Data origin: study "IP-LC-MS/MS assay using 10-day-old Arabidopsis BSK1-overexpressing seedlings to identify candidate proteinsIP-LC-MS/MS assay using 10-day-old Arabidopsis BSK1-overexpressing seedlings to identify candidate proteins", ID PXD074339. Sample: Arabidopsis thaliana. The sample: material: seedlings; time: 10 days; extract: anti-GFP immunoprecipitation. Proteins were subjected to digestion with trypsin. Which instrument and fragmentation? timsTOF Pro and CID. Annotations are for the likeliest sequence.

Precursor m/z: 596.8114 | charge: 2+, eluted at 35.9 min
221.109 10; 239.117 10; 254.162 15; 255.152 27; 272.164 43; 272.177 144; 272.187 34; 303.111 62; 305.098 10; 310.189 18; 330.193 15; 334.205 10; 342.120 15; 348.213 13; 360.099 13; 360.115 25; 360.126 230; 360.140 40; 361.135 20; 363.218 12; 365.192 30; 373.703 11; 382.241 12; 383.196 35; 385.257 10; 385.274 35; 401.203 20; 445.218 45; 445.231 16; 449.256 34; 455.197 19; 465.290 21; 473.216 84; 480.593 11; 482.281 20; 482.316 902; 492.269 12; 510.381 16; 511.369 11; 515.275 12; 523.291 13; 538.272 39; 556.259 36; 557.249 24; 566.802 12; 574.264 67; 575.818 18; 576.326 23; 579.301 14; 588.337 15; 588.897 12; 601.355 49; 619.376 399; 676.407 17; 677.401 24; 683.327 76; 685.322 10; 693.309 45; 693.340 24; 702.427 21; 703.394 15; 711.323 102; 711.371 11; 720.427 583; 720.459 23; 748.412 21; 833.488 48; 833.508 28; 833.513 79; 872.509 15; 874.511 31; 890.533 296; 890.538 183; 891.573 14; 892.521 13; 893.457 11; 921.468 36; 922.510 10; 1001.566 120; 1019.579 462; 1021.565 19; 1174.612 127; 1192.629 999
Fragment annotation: {"272.177": "y2 +PR", "385.257": "y3 +I", "482.316": "y4 +P", "619.376": "y5 +H", "310.189": "y5 2+", "720.427": "y6 +T", "833.508": "y7 +I", "890.533": "y8 +G", "1019.579": "y9 +E", "303.111": "b2 +(ac)-ME", "360.126": "b3 +G", "473.216": "b4 +I", "574.264": "b5 +T", "711.323": "b6 +H", "921.468": "b8 +PI", "255.152": "y2-NH3", "465.290": "y4-NH3", "702.427": "y6-H2O", "703.394": "y6-NH3", "872.509": "y8-H2O", "1001.566": "y9-H2O", "342.120": "b3-H2O", "455.197": "b4-H2O", "556.259": "b5-H2O", "693.309": "b6-H2O", "445.218": "a4", "683.327": "a6", "1192.629": "precursor", "221.109": "TH-H2O internal", "239.117": "TH internal", "272.164": "GIT internal", "449.256": "ITHP internal"}
Match: (ac)-MEGITHPIPR - 99%
Modified residues: acetylation on the N-terminus; Molecular formula: C52H85N15O15S; Mass error: +1.0 ppm; Matched intensity: 79%; Backbone bonds with an ion: 8 of 9